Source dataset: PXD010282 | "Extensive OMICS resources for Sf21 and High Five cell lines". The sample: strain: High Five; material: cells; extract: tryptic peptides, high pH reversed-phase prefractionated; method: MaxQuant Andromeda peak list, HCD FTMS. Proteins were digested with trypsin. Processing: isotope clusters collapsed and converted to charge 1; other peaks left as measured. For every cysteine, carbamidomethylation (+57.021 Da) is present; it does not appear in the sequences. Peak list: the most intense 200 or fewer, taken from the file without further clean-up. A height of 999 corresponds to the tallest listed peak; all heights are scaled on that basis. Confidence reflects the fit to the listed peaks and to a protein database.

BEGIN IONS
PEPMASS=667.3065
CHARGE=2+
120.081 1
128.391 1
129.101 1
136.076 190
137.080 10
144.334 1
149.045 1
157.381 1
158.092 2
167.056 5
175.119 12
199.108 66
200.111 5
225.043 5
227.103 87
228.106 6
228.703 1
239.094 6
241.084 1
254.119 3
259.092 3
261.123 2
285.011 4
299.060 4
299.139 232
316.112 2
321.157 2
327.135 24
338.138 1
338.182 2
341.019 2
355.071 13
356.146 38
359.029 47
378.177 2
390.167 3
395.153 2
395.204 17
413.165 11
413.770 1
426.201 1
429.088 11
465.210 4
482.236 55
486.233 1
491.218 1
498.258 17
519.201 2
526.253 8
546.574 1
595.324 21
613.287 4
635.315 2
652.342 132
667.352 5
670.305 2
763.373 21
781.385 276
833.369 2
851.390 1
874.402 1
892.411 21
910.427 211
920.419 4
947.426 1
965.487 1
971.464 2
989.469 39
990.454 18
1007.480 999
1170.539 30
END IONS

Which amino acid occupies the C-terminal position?
It is arginine (R).

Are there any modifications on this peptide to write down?
None to report.

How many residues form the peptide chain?
11 residues.

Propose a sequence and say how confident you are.
1) YYPEEGLSGYR	0.99

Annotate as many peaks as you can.
- 136.076: immonium Y
- 137.080: immonium Y+i
- 158.092: y1-17
- 175.119: y1
- 199.108: int PE-28
- 200.111: int PE-28+i
- 227.103: int PE
- 228.106: int PE+i
- 241.084: int EE-18
- 259.092: int EE
- 261.123: int YP
- 299.139: a2
- 316.112: int EEG
- 321.157: y2-17
- 327.135: b2
- 338.182: y2
- 356.146: int PEE
- 378.177: y3-17
- 390.167: int YPE
- 395.204: y3
- 413.165: int PEEG
- 465.210: y4-17
- 482.236: y4
- 526.253: int PEEGL
- 595.324: y5
- 613.287: int PEEGLS
- 635.315: y6-17
- 652.342: y6
- 763.373: y7-18
- 781.385: y7
- 892.411: y8-18
- 910.427: y8
- 989.469: y9-18
- 990.454: y9-17
- 1007.480: y9
- 1170.539: y10

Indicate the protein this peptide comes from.
RING-type E3 ubiquitin transferase (LOC113504135, A0A7E5WMW4, Trichoplusia ni), residues 611 to 621.